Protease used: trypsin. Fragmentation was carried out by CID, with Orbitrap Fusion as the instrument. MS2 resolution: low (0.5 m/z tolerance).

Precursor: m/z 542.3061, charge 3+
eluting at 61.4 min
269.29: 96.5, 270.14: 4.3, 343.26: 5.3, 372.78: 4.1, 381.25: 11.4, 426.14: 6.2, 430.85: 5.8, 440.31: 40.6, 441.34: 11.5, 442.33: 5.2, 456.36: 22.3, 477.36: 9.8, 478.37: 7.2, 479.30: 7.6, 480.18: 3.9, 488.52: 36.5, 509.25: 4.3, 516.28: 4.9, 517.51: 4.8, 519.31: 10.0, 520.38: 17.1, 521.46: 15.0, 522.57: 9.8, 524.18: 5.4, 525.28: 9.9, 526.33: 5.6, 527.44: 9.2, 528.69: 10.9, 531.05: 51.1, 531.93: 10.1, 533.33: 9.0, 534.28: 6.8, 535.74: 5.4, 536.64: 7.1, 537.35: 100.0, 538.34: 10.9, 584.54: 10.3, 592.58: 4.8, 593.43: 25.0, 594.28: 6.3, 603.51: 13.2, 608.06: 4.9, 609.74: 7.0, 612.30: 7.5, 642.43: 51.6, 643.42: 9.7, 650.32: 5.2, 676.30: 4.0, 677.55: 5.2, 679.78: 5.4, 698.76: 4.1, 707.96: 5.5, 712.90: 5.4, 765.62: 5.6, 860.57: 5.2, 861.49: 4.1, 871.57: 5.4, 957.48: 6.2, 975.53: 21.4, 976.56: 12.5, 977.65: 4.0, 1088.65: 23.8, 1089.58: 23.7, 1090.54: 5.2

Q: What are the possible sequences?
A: SLGRFDLADIPPAPR (confident, 99%)

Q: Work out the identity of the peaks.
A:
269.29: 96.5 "y_5++", 270.14: 4.3 "?", 343.26: 5.3 "y_3+", 372.78: 4.1 "?", 381.25: 11.4 "?", 426.14: 6.2 "?", 430.85: 5.8 "b_8++", 440.31: 40.6 "y_4+", 441.34: 11.5 "y_4+ 13C", 442.33: 5.2 "?", 456.36: 22.3 "?", 477.36: 9.8 "?", 478.37: 7.2 "?", 479.30: 7.6 "?", 480.18: 3.9 "?", 488.52: 36.5 "b_9++", 509.25: 4.3 "?", 516.28: 4.9 "?", 517.51: 4.8 "?", 519.31: 10.0 "y_5-H2O+", 520.38: 17.1 "y_5-NH3+", 521.46: 15.0 "?", 522.57: 9.8 "?", 524.18: 5.4 "?", 525.28: 9.9 "?", 526.33: 5.6 "?", 527.44: 9.2 "?", 528.69: 10.9 "?", 531.05: 51.1 "?", 531.93: 10.1 "?", 533.33: 9.0 "?", 534.28: 6.8 "?", 535.74: 5.4 "?", 536.64: 7.1 "?", 537.35: 100.0 "y_5+", 538.34: 10.9 "y_5+ 13C", 584.54: 10.3 "b_11-H2O++", 592.58: 4.8 "?", 593.43: 25.0 "b_11++", 594.28: 6.3 "?", 603.51: 13.2 "?", 608.06: 4.9 "?", 609.74: 7.0 "?", 612.30: 7.5 "?", 642.43: 51.6 "?", 643.42: 9.7 "?", 650.32: 5.2 "y_6+", 676.30: 4.0 "b_6+", 677.55: 5.2 "b_13++", 679.78: 5.4 "?", 698.76: 4.1 "?", 707.96: 5.5 "?", 712.90: 5.4 "y_13++", 765.62: 5.6 "y_7+", 860.57: 5.2 "b_8+", 861.49: 4.1 "?", 871.57: 5.4 "?", 957.48: 6.2 "b_9-H2O+", 975.53: 21.4 "b_9+", 976.56: 12.5 "b_9+ 13C", 977.65: 4.0 "?", 1088.65: 23.8 "b_10+", 1089.58: 23.7 "?", 1090.54: 5.2 "?"

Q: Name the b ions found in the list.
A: b6, b8, b9, b10, b11 and b13.